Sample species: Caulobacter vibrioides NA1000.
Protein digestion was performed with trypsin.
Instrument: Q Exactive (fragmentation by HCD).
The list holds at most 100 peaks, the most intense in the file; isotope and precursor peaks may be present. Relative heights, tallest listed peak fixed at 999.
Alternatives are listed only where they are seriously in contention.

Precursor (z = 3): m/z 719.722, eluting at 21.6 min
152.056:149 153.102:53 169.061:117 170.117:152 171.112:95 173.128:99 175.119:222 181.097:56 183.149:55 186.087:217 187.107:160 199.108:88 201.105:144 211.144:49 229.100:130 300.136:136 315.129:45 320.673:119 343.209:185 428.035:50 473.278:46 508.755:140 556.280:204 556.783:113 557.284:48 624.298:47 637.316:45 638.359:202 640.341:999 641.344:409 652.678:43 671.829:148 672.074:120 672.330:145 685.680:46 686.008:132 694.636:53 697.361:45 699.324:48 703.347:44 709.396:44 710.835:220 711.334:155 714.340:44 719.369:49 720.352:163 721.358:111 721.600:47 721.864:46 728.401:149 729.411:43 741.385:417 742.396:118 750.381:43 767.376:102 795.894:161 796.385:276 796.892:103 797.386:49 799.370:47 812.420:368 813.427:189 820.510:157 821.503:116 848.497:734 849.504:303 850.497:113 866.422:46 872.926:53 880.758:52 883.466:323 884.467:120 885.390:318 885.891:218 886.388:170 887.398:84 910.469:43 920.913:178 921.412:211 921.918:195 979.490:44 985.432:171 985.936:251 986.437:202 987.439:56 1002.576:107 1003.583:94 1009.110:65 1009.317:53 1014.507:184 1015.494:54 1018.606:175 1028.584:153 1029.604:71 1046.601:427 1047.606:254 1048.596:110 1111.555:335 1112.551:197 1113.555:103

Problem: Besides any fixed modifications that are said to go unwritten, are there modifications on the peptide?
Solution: No, nothing to report.

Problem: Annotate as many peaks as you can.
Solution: 175.119 = y1 +R | 343.209 = y3 +PA | 640.341 = y6 +PAE | 320.673 = y6++ | 741.385 = y7 +T | 812.420 = y8 +A | 883.466 = y9 +A | 1014.507 = y10 +M | 1111.555 = y11 +P | 556.280 = y11++ | 638.359 = b6 | 848.497 = b8 +PL | 473.278 = b9++ +P | 1046.601 = b10 +T | 1028.584 = b10-H2O | 1018.606 = a10 | 171.112 = internal PT-CO | 181.097 = internal PT-H2O | 183.149 = internal PL-CO | 199.108 = internal PT | 201.105 = internal PM-CO | 211.144 = internal PL | 229.100 = internal PM | 300.136 = internal PMA | 556.783 = y11++ M+1 | 557.284 = y11++ M+2 | 641.344 = y6 M+1 | 813.427 = y8 M+1 | 849.504 = b8 M+1 | 884.467 = y9 M+1 | 1047.606 = b10 M+1 | 1112.551 = y11 M+1 | 1113.555 = y11 M+2

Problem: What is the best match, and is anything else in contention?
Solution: APARIEPLPTPMAATPAEPAR (confident)